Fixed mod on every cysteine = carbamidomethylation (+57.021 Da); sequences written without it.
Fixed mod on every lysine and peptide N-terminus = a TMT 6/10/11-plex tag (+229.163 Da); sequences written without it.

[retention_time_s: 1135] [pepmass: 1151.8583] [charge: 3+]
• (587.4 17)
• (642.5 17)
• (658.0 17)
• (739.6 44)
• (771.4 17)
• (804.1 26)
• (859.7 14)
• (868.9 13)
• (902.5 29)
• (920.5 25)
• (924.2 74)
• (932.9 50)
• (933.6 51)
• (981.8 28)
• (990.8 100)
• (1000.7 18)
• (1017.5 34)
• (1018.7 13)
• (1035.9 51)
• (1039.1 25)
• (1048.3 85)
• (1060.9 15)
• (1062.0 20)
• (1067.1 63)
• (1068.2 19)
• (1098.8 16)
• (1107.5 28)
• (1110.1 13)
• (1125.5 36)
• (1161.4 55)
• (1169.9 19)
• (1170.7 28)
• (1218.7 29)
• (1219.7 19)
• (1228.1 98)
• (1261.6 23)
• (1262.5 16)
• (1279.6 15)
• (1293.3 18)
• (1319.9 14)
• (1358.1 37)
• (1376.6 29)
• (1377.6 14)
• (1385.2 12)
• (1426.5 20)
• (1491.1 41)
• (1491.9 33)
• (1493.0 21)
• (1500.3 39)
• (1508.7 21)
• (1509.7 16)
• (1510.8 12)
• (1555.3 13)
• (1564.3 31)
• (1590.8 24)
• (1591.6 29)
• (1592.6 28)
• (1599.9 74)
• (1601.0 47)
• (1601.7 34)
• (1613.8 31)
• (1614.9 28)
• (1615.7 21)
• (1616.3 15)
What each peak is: {"642.5": "y3 +HEK", "771.4": "y4 +E", "658.0": "y7++ +GKE", "739.6": "y8++ +Y", "804.1": "y9++ +E", "868.9": "y10++ +E", "932.9": "y11++ +E", "990.8": "y12++ +D", "1048.3": "y13++ +D", "587.4": "b1 +K", "1098.8": "b14++", "1039.1": "y13-H2O++", "1218.7": "y16-H2O++", "1385.2": "y19-H3PO4++", "902.5": "b4-H3PO4", "1017.5": "b5-H3PO4", "1261.6": "b7-H3PO4", "1376.6": "b8-H3PO4", "1293.3": "b16-H3PO4++", "1358.1": "b17-H3PO4++", "1426.5": "b18-H3PO4++", "1491.1": "b19-H3PO4++", "859.7": "y10-H2O++ or b10++", "1262.5": "b7-H3PO4 13C", "1377.6": "b8-H3PO4 13C"}
Assignment: KMS(ph)DDEDDDEEEYGKEEHEK - confident, 99%
Mods: phosphorylation on S3
Theoretical neutral mass: 3452.5626 Da
Mass error: -2.8 ppm
Share of listed intensity explained: 38%
Backbone bonds with an ion: 11 of 19
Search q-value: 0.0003
Protein match: Transcription elongation factor SPT6 (SUPT6H, Q7KZ85)
Order not shown by the fragments: M2-D7, K15-E16, H18-K20

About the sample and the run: Source organism: Homo sapiens. The study examines how short (3 h) amino acid withdrawal remodels the phosphoproteome of cytosolic and nuclear fractions of HEK293T cells. Fractionated samples from fed and starved cells were combined by TMT labelling, enriched for phosphopeptides and split into high-pH fractions. Conditions of this sample: strain: HEK293T; material: cells; extract: phosphopeptide enrichment (Fe-NTA); fraction: 4. Proteins were subjected to digestion with trypsin. The measurements used Orbitrap Fusion Lumos as the mass spectrometer and CID for fragmentation. Fragment masses are of low resolution, good to about 0.5 m/z.